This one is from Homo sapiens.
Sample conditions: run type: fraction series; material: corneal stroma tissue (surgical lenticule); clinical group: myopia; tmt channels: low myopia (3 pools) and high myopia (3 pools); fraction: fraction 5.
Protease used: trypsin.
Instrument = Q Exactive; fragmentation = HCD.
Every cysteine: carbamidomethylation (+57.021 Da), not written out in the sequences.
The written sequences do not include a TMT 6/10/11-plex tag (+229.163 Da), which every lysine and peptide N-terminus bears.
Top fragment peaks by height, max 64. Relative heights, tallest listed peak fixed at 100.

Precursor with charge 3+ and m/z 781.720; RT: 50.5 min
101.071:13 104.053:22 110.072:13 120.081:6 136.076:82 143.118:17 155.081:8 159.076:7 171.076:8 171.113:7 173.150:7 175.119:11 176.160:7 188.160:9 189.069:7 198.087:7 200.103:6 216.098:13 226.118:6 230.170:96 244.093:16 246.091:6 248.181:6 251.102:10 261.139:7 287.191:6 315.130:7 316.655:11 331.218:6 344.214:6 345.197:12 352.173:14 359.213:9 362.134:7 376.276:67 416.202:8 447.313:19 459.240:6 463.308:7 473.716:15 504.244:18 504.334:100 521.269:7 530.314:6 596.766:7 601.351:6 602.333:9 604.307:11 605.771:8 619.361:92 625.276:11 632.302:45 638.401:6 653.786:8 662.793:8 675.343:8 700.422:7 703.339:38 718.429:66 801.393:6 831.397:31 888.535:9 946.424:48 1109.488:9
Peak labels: y1 +K = 376.276; y2 +A = 447.313; y3 +G = 504.334; y4 +N(deam) = 619.361; y5 +V = 718.429; y7 +GI = 888.535; b1 +G = 287.191; b2 +G = 344.214; b3 +C = 504.244; b4 +Q = 632.302; b5 +A = 703.339; b6 +Q = 831.397; b7 +D = 946.424; b8 +Y = 1109.488; y4-H2O = 601.351; y4-NH3 = 602.333; a4 = 604.307; a5 = 675.343; int. GI-CO = 143.118; int. TG = 159.076; int. GI = 171.113; int. GM = 189.069; int. TGG-H2O = 198.087; int. QA = 200.103; int. TGG = 216.098; int. QD = 244.093; int. GGM = 246.091; int. AQD = 315.130; imm Q = 101.071; imm M = 104.053; imm Y = 136.076; intact tag = 230.170
What it could be:
- GGCQAQDYTGGMGIVN(deam)GAK (confidence 0.99)
PTMs: deamidation on N16 | Molecular formula: C92[13C]8H161N25[15N]2O33S2 | Calculated mass: 2342.1401 Da | Bond coverage: 14 of 18 | Protein match: Adipocyte enhancer-binding protein 1 (AEBP1, Q8IUX7) | Protein positions: 832-850 | Observed mass: 2342.138 Da | Order not fixed by the main ion series: T9-M12, G13-I14